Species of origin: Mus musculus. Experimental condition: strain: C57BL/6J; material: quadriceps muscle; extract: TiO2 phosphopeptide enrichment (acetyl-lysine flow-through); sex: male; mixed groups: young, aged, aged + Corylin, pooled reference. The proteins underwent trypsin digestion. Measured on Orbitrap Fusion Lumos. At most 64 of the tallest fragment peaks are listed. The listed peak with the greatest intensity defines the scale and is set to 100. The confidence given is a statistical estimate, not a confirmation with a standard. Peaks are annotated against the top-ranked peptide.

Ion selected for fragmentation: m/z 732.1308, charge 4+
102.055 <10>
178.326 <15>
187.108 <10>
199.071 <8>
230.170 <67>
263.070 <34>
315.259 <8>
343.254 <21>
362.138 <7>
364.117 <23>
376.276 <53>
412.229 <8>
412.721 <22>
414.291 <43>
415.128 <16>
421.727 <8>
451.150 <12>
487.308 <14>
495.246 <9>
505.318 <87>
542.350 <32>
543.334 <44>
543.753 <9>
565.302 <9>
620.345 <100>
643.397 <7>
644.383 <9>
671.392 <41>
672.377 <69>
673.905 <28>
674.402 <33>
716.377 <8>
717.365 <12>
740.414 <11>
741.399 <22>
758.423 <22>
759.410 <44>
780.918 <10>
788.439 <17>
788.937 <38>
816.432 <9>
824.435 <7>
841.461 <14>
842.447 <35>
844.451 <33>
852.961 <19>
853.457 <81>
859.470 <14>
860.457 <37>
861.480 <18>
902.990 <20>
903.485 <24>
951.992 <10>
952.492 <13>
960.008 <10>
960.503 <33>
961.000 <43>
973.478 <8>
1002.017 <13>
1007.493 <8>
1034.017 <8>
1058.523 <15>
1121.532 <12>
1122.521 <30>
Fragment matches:
376.276,y(1)
505.318,y(2)
620.345,y(3)
861.480,y(5)
673.905,y(7)^2
788.937,y(9)^2
853.457,y(10)^2
902.990,y(11)^2
960.503,y(12)^2
1034.017,y(13)^2
343.254,b(1)
414.291,b(2)
542.350,b(3)
671.392,b(4)
758.423,b(5)
859.470,b(6)
1121.532,b(8)
487.308,y(2)-H2O
951.992,y(12)-NH3^2
1002.017,y(13)-CH4SO^2
740.414,b(5)-H2O
741.399,b(5)-NH3
841.461,b(6)-H2O
842.447,b(6)-NH3
315.259,a(1)
643.397,a(4)
263.070,internal M(ox)D
362.138,internal M(ox)DV
364.117,internal TM(ox)D
451.150,internal STM(ox)D
716.377,internal N(deam)DK(tmt)Q
717.365,internal EN(deam)DK(tmt)
102.055,immonium E
230.170,tag ion
674.402,y(7)^2 M+1
903.485,y(11)^2 M+1
952.492,y(12)-NH3^2 M+1
961.000,y(12)^2 M+1
Sequence: (tmt)-LAQESTM(ox)DVEN(deam)DK(tmt)QQLDEK(tmt) - 45% / (tmt)-LAQESTM(ox)DVENDK(tmt)Q(deam)QLDEK(tmt) - 20% / (tmt)-LAQESTM(ox)DVENDK(tmt)QQLDEK(tmt) at M+1 - 10% / (tmt)-LAQ(deam)ESTM(ox)DVENDK(tmt)QQLDEK(tmt) - 10%
Taxon: Mus musculus